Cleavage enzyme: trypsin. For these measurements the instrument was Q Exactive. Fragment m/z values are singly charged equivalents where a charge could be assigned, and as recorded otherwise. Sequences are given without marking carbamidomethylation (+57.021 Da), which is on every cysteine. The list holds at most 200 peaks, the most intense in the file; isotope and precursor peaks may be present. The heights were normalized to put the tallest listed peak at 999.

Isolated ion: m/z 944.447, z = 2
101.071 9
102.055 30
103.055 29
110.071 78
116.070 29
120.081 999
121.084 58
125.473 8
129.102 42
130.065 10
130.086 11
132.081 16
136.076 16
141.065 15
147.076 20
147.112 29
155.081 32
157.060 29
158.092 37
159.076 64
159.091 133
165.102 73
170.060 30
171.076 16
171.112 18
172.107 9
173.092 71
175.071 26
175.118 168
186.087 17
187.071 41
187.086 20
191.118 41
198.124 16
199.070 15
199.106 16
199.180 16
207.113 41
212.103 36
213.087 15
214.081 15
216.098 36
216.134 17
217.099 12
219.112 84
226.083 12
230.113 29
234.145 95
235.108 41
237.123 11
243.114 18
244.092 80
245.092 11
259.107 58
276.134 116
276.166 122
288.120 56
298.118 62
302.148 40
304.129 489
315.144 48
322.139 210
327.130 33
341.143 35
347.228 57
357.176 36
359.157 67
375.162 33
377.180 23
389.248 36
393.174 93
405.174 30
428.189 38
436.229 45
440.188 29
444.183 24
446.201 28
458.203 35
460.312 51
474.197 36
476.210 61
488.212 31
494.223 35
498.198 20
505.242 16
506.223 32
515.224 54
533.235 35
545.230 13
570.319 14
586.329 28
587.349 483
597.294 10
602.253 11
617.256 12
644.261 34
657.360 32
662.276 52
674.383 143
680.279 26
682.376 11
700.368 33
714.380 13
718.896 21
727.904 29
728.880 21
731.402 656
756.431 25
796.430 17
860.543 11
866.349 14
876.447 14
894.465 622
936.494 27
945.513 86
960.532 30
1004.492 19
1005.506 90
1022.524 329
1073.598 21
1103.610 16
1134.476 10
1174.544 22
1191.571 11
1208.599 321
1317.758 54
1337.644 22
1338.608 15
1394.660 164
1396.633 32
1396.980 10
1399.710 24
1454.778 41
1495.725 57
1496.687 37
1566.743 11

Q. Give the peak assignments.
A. 175.118 is y1 +R | 276.166 is y2 +T | 389.248 is y3 +L | 587.349 is y5 +PT | 674.383 is y6 +S | 731.402 is y7 +G | 894.465 is y8 +Y | 1022.524 is y9 +Q | 1208.599 is y10 +W | 1337.644 is y11 +E | 1394.660 is y12 +G | 1495.725 is y13 +T | 1566.743 is y14 +A | 175.071 is b2 +SS | 322.139 is b3 +F | 393.174 is b4 +A | 494.223 is b5 +T | 158.092 is y1-NH3 | 570.319 is y5-NH3 | 657.360 is y6-NH3 | 714.380 is y7-NH3 | 876.447 is y8-H2O | 1005.506 is y9-NH3 | 1191.571 is y10-NH3 | 157.060 is b2-H2O | 304.129 is b3-H2O | 375.162 is b4-H2O | 476.210 is b5-H2O | 533.235 is b6-H2O | 662.276 is b7-H2O | 147.076 is a2 | 141.065 is int TG-H2O | 155.081 is int AT-H2O | 159.076 is int TG | 171.112 is int PT-CO | 173.092 is int AT | 187.071 is int GE | 191.118 is int FA-CO | 199.106 is int PT | 207.113 is int SF-CO | 212.103 is int ATG-H2O | 217.099 is int SF-H2O | 219.112 is int FA | 230.113 is int ATG | 235.108 is int SF | 288.120 is int TGE | 315.144 is int WQ | 359.157 is int ATGE | 377.180 is int FATG | 405.174 is int YGSP | 444.183 is int EWQ | 474.197 is int TGEW | 101.071 is imm Q | 102.055 is imm E | 120.081 is imm F | 136.076 is imm Y | 159.091 is imm W | 121.084 is imm F isotope

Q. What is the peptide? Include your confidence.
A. SSFATGEWQYGSPTLTR
Estimated probability: 99%
Other candidates: none close

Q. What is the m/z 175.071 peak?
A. The m/z 175.071 peak is b2, meaning the first 2 residues (SS), charge 1+.

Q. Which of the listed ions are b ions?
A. b2, b3, b4 and b5.

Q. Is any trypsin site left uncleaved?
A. There are none.

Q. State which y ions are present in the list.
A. y1, y2, y3, y5, y6, y7, y8, y9, y10, y11, y12, y13 and y14.